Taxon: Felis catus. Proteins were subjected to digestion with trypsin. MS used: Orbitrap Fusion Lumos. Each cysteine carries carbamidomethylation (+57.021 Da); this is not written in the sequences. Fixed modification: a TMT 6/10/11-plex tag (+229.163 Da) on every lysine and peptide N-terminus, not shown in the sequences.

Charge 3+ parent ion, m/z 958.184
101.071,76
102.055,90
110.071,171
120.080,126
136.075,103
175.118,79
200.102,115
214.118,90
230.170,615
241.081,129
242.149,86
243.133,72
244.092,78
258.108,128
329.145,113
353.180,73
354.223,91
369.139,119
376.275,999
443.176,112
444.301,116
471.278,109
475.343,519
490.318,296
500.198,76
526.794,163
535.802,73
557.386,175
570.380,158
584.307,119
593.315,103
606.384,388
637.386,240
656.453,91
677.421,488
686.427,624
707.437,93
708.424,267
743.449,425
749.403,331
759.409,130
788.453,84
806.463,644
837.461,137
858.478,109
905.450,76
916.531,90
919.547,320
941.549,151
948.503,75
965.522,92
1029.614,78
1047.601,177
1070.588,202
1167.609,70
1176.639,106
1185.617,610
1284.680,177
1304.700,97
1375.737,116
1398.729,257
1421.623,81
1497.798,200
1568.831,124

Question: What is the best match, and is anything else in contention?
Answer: ITLEGPTEDVNVAQEQIEAMVK (confidence 99%)

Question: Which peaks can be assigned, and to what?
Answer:
101.071: imm(Q)
102.055: imm(E)
200.102: AQ internal
214.118: VN internal
230.170: intact tag
242.149: QI internal
243.133: LE internal
258.108: QE internal
329.145: DVN internal
376.275: y1
443.176: PTED internal
444.301: b2
475.343: y2
557.386: b3
606.384: y3
677.421: y4
686.427: b4
743.449: b5
788.453: y5-18
806.463: y5
919.547: y6
941.549: b7
1047.601: y7
1070.588: b8
1167.609: b9-18
1176.639: y8
1185.617: b9
1284.680: b10
1304.700: y9
1375.737: y10
1398.729: b11
1497.798: b12
1568.831: b13

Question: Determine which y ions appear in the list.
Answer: y1, y2, y3, y4, y5, y6, y7, y8, y9 and y10.